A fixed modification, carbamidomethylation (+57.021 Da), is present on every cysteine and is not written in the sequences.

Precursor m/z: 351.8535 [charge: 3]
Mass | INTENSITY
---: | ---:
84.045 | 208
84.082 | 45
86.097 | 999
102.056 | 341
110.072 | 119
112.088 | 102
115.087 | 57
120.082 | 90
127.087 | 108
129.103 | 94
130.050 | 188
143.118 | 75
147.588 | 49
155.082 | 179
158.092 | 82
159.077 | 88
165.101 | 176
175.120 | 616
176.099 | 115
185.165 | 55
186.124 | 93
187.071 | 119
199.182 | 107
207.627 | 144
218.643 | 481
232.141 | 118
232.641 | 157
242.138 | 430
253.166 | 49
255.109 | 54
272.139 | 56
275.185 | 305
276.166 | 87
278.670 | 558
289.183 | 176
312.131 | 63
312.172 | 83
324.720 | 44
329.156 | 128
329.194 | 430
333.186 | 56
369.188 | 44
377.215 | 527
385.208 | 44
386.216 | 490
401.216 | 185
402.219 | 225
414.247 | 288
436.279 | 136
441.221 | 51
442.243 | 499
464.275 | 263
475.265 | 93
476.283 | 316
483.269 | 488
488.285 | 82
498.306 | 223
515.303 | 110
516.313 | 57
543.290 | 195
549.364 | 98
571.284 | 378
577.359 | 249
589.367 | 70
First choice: DRGLEPGPGR
How sure: 99%
Elemental formula: C43H72N16O15
Theoretical neutral mass: 1052.5363 Da
Precursor mass error: +2.2 ppm
Explained intensity: 51%
Backbone bonds with an ion: 8 of 9
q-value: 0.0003
Protein match: Glutamate--tRNA ligase (gltX, Q0RF57)
Residues: 127-136
Organism: Frankia alni
Precursor neutral mass: 1052.539 Da
Stretches of unproven order: D1-R2
Peak labels:
| m/z | ion |
|---|---|
| 84.045 | Imm-E-H2O |
| 86.097 | Imm-L/I |
| 102.056 | Imm-E |
| 112.088 | Imm-R-NH3 |
| 127.087 | internal PG-CO |
| 155.082 | internal PG |
| 158.092 | y1-NH3 |
| 165.101 | y3++ |
| 175.120 | y1 |
| 232.141 | y2 |
| 242.138 | y5++ |
| 255.109 | b2-NH3 |
| 272.139 | b2 |
| 312.131 | b3-NH3 |
| 329.156 | b3 |
| 329.194 | y3 |
| 369.188 | y4-NH3 |
| 386.216 | y4 |
| 414.247 | a4 |
| 442.243 | b4 |
| 483.269 | y5 |
| 543.290 | a5 |
| 571.284 | b5 |
Likely also present: HRGILVTTR (3+), giving y2 276.166, y3 377.215, b4 464.275, y4 476.283, b5 577.359, y5 589.367

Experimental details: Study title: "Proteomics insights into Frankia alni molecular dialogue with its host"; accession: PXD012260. Source organism: Frankia alni ACN14a. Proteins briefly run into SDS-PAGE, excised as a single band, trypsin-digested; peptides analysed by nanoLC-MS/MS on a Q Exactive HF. Sample conditions: strain: ACN14a. Protease used: trypsin.